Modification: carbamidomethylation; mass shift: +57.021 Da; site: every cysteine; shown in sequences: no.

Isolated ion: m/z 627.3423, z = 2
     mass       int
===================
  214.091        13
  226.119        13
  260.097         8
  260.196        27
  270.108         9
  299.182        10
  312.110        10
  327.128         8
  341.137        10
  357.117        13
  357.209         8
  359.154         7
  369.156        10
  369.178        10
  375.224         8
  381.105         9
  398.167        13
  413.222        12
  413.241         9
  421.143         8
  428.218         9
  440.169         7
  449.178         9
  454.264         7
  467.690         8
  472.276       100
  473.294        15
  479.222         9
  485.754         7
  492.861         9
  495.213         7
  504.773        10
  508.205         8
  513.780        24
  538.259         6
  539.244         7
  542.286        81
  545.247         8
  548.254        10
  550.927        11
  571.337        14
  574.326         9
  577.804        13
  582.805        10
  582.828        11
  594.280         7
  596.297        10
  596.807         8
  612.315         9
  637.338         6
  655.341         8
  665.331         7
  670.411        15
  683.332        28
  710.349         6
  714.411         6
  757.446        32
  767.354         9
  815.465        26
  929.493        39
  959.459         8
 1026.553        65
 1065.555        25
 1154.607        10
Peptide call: VAGPDGSVVPDLK
Conf.: secure, 99%
Close rivals: none in contention
Modifications: none
Theoretical neutral mass: 1252.6663 Da
Backbone bonds with an ion: 10 of 12
From protein: YlxR domain-containing protein (BruAb1_2137, Q57AA1)
Measured neutral mass: 1252.670 Da
Specificity: one end was not made by the enzyme
Order taken from the database: D5-G6, L12-K13
Assigned peaks: 226.119 internal AGP, 260.196 y2, 270.108 internal GPD, 327.128 internal GPDG, 357.209 y3-18, 359.154 internal DGSV, 375.224 y3, 454.264 y4-18, 472.276 y4, 479.222 b6-18, 504.773 y10-18(2+), 513.780 y10(2+), 542.286 y11(2+), 571.337 y5, 577.804 y12(2+), 655.341 a8, 665.331 b8-18, 670.411 y6, 683.332 b8, 757.446 y7, 929.493 y9, 1026.553 y10, 1065.555 y11-18, 1154.607 y12

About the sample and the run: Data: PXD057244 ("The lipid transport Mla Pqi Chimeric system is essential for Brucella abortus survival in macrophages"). Species: Brucella abortus. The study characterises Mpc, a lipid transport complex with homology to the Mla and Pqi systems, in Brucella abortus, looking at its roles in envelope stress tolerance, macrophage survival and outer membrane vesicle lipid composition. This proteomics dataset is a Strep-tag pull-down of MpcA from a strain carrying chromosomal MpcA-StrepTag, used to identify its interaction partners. Sample details: material: cell lysate; extract: Strep-tag affinity pull-down of MpcA (MagStrep XT beads). Enzyme: trypsin. The instrument in this experiment was timsTOF Pro.